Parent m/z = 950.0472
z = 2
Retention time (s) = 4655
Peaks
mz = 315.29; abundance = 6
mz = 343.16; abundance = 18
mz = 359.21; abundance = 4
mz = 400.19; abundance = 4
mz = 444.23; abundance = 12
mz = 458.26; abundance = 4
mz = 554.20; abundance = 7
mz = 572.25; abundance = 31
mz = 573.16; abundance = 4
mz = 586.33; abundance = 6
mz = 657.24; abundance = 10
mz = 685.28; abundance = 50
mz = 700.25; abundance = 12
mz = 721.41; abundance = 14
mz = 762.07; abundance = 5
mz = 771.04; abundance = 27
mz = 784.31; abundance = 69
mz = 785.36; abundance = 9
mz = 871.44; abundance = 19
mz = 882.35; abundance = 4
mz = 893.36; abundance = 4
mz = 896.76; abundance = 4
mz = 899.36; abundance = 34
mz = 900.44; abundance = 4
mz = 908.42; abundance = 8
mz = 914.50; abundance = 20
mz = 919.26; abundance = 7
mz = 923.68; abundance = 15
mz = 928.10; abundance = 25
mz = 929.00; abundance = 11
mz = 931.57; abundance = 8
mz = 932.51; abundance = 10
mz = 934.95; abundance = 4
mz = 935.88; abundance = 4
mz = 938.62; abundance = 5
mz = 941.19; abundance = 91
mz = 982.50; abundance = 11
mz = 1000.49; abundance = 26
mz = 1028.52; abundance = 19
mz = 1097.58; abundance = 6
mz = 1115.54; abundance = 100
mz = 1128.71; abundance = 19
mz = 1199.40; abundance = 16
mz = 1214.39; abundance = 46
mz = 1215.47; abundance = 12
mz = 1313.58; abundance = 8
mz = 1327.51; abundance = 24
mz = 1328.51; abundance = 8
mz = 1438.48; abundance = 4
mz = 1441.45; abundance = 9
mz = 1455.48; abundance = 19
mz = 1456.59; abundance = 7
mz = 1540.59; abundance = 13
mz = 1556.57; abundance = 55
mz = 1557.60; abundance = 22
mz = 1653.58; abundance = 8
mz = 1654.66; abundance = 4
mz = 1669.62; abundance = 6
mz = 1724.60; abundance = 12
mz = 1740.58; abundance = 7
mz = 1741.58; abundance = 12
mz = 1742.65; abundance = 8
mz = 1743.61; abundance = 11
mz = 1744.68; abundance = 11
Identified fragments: 359.21 y3, 458.26 y4, 586.33 y5, 700.25 y6, 899.36 y8, 1028.52 y9, 1115.54 y10, 1214.39 y11, 1327.51 y12, 1455.48 y13, 1556.57 y14, 343.16 b1, 444.23 b2, 572.25 b3, 685.28 b4, 784.31 b5, 871.44 b6, 1000.49 b7, 1128.71 b8, 1199.40 b9, 1313.58 b10, 1441.45 b11, 1540.59 b12, 1653.58 b13, 1724.60 b14, 882.35 y8-17, 1097.58 y10-18, 1438.48 y13-17, 554.20 b3-18, 982.50 b7-18, 315.29 a1, 657.24 a4, 941.19 parent-18^2, 573.16 b3+i, 785.36 b5+i, 900.44 y8+i, 1215.47 y11+i, 1328.51 y12+i, 1456.59 y13+i, 1557.60 y14+i, 1654.66 b13+i
ID: [+229.1629]-ITQLVSEQANQVLAR, probability 99%
Precursor mass error: +0.5 ppm
Intensity explained: 79%
Bond coverage: 14 of 14
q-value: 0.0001
From protein: Kinesin-like protein KIF21A (Kif21a, Q9QXL2)
Residues: 453-467
Organism: Mus musculus
Order taken from the database: none

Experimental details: Sample origin: Mus musculus. The protease here was trypsin. Fragmentation by CID. Fragment tolerance: 0.5 m/z.